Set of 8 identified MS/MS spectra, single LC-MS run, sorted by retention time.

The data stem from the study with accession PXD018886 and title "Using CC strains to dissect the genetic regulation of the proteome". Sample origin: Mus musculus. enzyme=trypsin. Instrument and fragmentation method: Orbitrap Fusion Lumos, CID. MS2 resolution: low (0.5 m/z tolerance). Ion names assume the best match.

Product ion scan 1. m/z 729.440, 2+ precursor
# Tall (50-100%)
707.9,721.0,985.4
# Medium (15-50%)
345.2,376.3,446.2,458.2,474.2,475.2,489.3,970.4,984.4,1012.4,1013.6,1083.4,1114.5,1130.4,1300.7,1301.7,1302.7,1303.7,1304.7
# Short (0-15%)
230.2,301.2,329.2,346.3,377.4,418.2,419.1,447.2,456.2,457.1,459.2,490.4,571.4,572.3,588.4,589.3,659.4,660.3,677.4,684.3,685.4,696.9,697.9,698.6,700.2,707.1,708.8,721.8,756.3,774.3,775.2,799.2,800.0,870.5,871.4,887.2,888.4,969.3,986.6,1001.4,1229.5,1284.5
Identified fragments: 376.3 is y1 +K(+229.16), 489.3 is y2 +L, 588.4 is y3 +V, 659.4 is y4 +A, 458.2 is y7++ +GQA, 1012.4 is y8 +P, 345.2 is b1 +(+229.16)-D, 446.2 is b2 +T, 799.2 is b6, 870.5 is b7 +A, 969.3 is b8 +V, 571.4 is y3-NH3, 418.2 is a2, 377.4 is y1 13C, 447.2 is b2 13C
Candidate: (+229.16)-DTPGQAAVLK(+229.16) (prob. 0.99)
PTMs: a TMT 6/10/11-plex tag on the N-terminus and a TMT 6/10/11-plex tag on K10; Protein match: Uncharacterized protein C6orf132 homolog (Q91Z58); Location: 709-718; Organism: Mus musculus

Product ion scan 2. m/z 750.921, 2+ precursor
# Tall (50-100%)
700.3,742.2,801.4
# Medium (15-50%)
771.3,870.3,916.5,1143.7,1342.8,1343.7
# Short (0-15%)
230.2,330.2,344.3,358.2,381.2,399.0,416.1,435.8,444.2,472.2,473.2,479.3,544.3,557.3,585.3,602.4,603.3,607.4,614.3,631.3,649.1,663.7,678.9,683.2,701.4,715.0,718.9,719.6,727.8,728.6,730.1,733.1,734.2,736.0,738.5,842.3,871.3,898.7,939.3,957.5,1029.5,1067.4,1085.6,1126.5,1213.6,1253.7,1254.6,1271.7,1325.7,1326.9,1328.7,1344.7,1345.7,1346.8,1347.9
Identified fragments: 544.3 is y4, 631.3 is y5 +S, 801.4 is y7 +AV, 916.5 is y8 +D, 1029.5 is y9 +L, 1143.7 is y10 +N, 358.2 is b1 +(+229.16)-Q, 472.2 is b2 +N, 585.3 is b3 +L, 700.3 is b4 +D, 771.3 is b5 +A, 870.3 is b6 +V, 957.5 is b7 +S, 1085.6 is b8 +Q, 1213.6 is b9 +Q, 1326.9 is b10 +L, 614.3 is y5-NH3, 1126.5 is y10-NH3, 683.2 is b4-NH3, 1067.4 is b8-H2O, 330.2 is a1, 557.3 is a3, 742.2 is precursor-H2O++, 473.2 is b2 13C, 701.4 is b4 13C, 871.3 is b6 13C
Candidate: (+229.16)-QNLDAVSQQLR (prob. 0.99)
PTMs: a TMT 6/10/11-plex tag on the N-terminus; Protein match: Mitotic spindle assembly checkpoint protein MAD1 (Mad1l1, Q9WTX8); Location: 136-146; Organism: Mus musculus

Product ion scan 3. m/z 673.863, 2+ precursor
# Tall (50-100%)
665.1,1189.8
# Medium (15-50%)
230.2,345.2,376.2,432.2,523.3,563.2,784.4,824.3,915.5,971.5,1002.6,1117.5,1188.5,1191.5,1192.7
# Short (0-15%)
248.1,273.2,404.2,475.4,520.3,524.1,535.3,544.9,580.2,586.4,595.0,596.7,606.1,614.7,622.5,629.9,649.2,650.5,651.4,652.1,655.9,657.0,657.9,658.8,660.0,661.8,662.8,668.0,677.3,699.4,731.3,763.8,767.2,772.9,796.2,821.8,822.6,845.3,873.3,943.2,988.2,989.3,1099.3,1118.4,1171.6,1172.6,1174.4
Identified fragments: 376.2 is y1 +K(+229.16), 523.3 is y2 +F, 784.4 is y4 +NF, 915.5 is y5 +M, 1002.6 is y6 +S, 345.2 is b1 +(+229.16)-D, 432.2 is b2 +S, 563.2 is b3 +M, 677.3 is b4 +N, 824.3 is b5 +F, 971.5 is b6 +F, 404.2 is a2, 535.3 is a3, 665.1 is precursor-H2O++, 524.1 is y2 13C
Candidate: (+229.16)-DSMNFFK(+229.16) (prob. 0.99)
PTMs: a TMT 6/10/11-plex tag on the N-terminus and a TMT 6/10/11-plex tag on K7

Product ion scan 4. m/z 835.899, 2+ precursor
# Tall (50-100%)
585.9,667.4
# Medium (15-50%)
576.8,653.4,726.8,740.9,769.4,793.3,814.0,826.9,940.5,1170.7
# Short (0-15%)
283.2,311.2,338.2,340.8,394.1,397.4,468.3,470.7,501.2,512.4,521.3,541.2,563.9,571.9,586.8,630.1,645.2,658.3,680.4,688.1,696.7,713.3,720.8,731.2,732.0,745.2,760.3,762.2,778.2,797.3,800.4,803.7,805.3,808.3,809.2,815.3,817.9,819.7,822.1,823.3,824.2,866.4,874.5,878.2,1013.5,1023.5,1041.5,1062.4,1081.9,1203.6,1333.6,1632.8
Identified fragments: 338.2 is y3 +FGD, 501.2 is y4 +Y, 731.2 is y6 +TE, 1203.6 is y10, 468.3 is b2 +(+229.16)-TH, 680.4 is b4 +PD, 793.3 is b5 +I, 940.5 is b6 +F, 470.7 is b6++, 1041.5 is b7 +T, 521.3 is b7++, 1170.7 is b8 +E, 585.9 is b8++, 1333.6 is b9 +Y, 667.4 is b9++, 740.9 is b10++ +F, 769.4 is b11++ +G, 713.3 is y6-H2O, 1023.5 is b7-H2O, 512.4 is b7-H2O++, 576.8 is b8-H2O++, 658.3 is b9-H2O++, 826.9 is precursor-H2O++
Candidate: (+229.16)-THPDIFTEYFGD (prob. 0.99)
PTMs: a TMT 6/10/11-plex tag on the N-terminus; Protein match: DEP domain-containing protein 7 (Depdc7, Q91WS7); Location: 500-511; Organism: Mus musculus

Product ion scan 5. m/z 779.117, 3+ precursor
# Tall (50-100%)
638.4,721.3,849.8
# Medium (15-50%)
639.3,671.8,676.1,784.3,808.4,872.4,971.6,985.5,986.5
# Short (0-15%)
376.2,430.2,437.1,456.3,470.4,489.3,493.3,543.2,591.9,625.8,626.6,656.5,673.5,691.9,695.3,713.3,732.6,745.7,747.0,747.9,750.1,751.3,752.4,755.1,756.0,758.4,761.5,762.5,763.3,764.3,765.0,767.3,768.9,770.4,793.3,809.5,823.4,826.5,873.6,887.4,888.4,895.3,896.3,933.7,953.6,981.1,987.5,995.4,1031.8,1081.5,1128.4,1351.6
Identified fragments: 470.4 is y4, 638.4 is y6 +PA, 751.3 is y7 +L, 376.2 is y7++, 808.4 is y8 +G, 676.1 is y13++, 732.6 is y14++ +L, 953.6 is y19++, 430.2 is b2 +(+229.16)-VT, 872.4 is b7, 985.5 is b8 +L, 671.8 is b11++ +PC(+57.02)V, 721.3 is b12++ +V, 764.3 is b13++ +S, 849.8 is b15++ +GL, 784.3 is b14-H2O++ or b14-NH3++, 639.3 is y6 13C, 752.4 is y7 13C, 986.5 is b8 13C
Candidate: (+229.16)-VTGQSAVLPC(+57.02)VVSGLPAPVVR (prob. 0.90)
PTMs: a TMT 6/10/11-plex tag on the N-terminus and carbamidomethylation on C10; Protein match: Neogenin (Neo1, P97798); Location: 272-292; Organism: Mus musculus

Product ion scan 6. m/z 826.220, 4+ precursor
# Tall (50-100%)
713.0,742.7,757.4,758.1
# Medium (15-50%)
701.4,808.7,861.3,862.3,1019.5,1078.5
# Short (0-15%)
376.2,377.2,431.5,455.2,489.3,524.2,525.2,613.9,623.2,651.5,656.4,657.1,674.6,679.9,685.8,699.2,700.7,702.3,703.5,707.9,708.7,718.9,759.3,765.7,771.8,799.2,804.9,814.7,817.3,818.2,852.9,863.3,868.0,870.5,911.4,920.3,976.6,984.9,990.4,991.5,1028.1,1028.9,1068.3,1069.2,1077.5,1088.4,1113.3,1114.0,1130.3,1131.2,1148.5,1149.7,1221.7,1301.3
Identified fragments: 376.2 is y1 +K(+229.16), 489.3 is y2 +L, 701.4 is y4 +PD, 861.3 is y5 +C(+57.02), 990.4 is y6 +E, 1077.5 is y7 +S, 1148.5 is y8 +A, 651.5 is b9++, 707.9 is b10++ +L, 757.4 is b11++ +V, 870.5 is b13++ +PE, 920.3 is b14++ +V, 984.9 is b15++ +E, 1028.1 is b16++ +S, 1113.3 is b18++ +VA, 1301.3 is b21++ +SEC(+57.02), 1019.5 is b16-NH3++ or b16-H2O++, 377.2 is y1 13C, 702.3 is y4 13C, 862.3 is y5 13C, 991.5 is y6 13C
Candidate: (+229.16)-AK(+229.16)AIVTTASLVPEVESVASEC(+57.02)PDLK(+229.16) (prob. 0.99)
PTMs: a TMT 6/10/11-plex tag on the N-terminus, a TMT 6/10/11-plex tag on K2, carbamidomethylation on C21 and a TMT 6/10/11-plex tag on K25; Protein match: Acyl-coenzyme A synthetase ACSM1, mitochondrial (Acsm1, Q91VA0); Location: 155-179; Organism: Mus musculus

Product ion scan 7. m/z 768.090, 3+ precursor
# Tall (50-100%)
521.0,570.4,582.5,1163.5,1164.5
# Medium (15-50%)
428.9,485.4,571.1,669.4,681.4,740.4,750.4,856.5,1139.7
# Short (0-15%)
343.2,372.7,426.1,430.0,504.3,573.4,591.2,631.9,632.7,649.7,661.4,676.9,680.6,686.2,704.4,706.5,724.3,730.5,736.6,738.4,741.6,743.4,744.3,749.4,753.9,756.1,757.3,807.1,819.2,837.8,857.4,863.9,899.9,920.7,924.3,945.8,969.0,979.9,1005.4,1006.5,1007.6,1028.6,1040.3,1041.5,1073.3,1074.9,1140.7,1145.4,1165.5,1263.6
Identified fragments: 504.3 is y4, 591.2 is y5 +S, 704.4 is y6 +I, 1163.5 is y10, 582.5 is y10++, 631.9 is y11++ +V, 743.4 is b5, 428.9 is b6++ +L, 485.4 is b7++ +L, 1040.3 is b8 +A, 521.0 is b8++, 1139.7 is b9 +V, 570.4 is b9++, 856.5 is b6 or b14++, 1041.5 is b8 13C, 1140.7 is b9 13C
Candidate: (+229.16)-EITGLLLAVPSC(+57.02)DISLTDR (prob. 0.99)
PTMs: a TMT 6/10/11-plex tag on the N-terminus and carbamidomethylation on C12; Protein match: KN motif and ankyrin repeat domain-containing protein 2 (Kank2, Q8BX02); Location: 778-796; Organism: Mus musculus

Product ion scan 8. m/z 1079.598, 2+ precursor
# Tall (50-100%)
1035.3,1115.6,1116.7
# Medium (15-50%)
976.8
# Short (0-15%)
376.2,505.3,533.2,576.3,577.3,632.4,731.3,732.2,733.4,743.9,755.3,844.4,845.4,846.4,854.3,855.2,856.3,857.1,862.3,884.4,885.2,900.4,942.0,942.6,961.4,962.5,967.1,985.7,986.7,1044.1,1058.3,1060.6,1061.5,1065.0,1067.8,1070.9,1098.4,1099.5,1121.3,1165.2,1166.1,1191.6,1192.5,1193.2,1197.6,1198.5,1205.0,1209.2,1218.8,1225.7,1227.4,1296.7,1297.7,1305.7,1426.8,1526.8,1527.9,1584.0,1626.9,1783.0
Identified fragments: 376.2 is y1 +K(+229.16), 576.3 is y3 +AE, 854.3 is y5 +YD, 1098.4 is y7 +MI, 1197.6 is y8 +V, 1296.7 is y9 +V, 533.2 is b3 +(+229.16)-FGV, 632.4 is b4 +V, 733.4 is b5 +T, 862.3 is b6 +E, 961.4 is b7 +V, 1060.6 is b8 +V, 1191.6 is b9 +M, 844.4 is b6-H2O, 577.3 is y3 13C, 855.2 is y5 13C, 1061.5 is b8 13C
Candidate: (+229.16)-FGVVTEVVMIYDAEK(+229.16) (prob. 0.90)
PTMs: a TMT 6/10/11-plex tag on the N-terminus and a TMT 6/10/11-plex tag on K15; Protein match: DAZ-associated protein 1 (Dazap1, Q9JII5); Location: 136-150; Organism: Mus musculus